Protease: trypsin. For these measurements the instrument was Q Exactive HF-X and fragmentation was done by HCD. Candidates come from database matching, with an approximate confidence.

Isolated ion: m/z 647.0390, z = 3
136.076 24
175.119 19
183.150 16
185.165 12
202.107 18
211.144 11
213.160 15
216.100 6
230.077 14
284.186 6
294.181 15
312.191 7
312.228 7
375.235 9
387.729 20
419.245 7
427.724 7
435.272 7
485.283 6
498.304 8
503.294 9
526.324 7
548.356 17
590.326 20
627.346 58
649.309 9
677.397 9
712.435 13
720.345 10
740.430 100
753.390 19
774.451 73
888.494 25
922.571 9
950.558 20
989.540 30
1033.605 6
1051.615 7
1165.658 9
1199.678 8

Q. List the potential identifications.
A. REVIELPLTNPELFIR, 99%

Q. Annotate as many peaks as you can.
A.
175.12	y1
435.27	y3
548.36	y4
677.40	y5
774.45	y6
387.73	y6++
888.49	y7
989.54	y8
1199.68	y10
498.30	b4
627.35	b5
740.43	b6
419.25	b7++
1051.62	b9
1165.66	b10
1033.61	b9-H2O
712.44	a6
183.15	LP-CO internal
185.17	VI-CO internal
211.14	LP internal
213.16	VI internal
216.10	TN internal
294.18	PLT-H2O internal
312.19	PLT internal